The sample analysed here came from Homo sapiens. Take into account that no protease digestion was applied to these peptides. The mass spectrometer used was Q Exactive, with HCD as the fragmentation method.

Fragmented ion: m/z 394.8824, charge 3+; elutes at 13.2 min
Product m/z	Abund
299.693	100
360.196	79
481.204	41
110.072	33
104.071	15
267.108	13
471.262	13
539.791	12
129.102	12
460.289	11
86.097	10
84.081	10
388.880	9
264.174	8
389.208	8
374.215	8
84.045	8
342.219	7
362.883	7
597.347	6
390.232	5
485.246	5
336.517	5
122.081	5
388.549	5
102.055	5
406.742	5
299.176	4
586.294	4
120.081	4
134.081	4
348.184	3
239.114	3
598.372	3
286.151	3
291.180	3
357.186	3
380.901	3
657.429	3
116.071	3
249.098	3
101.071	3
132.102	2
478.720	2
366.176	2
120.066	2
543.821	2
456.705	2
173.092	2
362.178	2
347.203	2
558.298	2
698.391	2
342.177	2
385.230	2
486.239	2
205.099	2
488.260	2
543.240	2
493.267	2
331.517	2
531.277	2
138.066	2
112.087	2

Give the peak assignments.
{"120.066": "y1", "347.203": "y3", "460.289": "y4", "597.347": "y5", "299.176": "y5++", "698.391": "y6", "286.151": "b2", "357.186": "b3", "485.246": "b4", "586.294": "b5", "362.178": "b6++", "102.055": "y1-H2O", "173.092": "y2-H2O", "488.260": "b8-NH3++", "558.298": "a5", "388.880": "parent-H2O+++", "389.208": "parent-NH3+++", "84.045": "imm E-H2O", "86.097": "imm L/I", "101.071": "imm Q", "110.072": "imm H", "112.087": "imm R-NH3"}

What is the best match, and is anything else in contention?
REAQTHIRAT
ID confidence: 0.99

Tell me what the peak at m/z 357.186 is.
The signal at m/z 357.186 corresponds to b3, namely the first 3 residues (REA), charge 1+.